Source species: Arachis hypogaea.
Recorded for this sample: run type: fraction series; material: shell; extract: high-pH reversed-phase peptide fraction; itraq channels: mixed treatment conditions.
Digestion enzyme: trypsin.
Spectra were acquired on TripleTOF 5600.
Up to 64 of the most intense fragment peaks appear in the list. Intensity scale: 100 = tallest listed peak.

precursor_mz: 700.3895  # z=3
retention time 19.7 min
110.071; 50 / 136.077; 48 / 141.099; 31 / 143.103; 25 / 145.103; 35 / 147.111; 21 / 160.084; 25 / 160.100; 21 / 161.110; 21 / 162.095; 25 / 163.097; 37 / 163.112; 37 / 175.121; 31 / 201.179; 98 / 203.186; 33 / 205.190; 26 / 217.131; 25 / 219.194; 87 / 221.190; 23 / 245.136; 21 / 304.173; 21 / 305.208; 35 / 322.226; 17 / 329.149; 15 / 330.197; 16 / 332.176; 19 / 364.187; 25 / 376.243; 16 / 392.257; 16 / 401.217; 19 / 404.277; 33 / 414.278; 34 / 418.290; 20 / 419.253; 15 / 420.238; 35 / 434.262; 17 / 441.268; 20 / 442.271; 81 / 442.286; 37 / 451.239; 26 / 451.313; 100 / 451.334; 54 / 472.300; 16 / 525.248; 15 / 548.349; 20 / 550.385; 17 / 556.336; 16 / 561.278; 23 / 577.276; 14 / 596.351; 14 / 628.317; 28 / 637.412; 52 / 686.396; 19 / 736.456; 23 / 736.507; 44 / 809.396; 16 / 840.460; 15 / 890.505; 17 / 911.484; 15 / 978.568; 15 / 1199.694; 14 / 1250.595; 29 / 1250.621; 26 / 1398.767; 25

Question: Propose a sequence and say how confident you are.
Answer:
1) [+304.2054]-HPFSQYGEIVSVK[+304.2054] (very high)

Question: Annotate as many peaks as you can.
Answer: y(1) at 451.313 | y(2) at 550.385 | y(3) at 637.412 | b(1) at 442.271 | b(3) at 686.396 | b(5)^2+ at 451.239 | b(7)^2+ at 561.278 | b(8) at 1250.621 | a(1) at 414.278 | immonium H at 110.071 | immonium Y at 136.077 | intact tag at 305.208

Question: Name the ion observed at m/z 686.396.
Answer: m/z 686.396 is assigned as b(3), that is, the first 3 residues (HPF), charge 1+.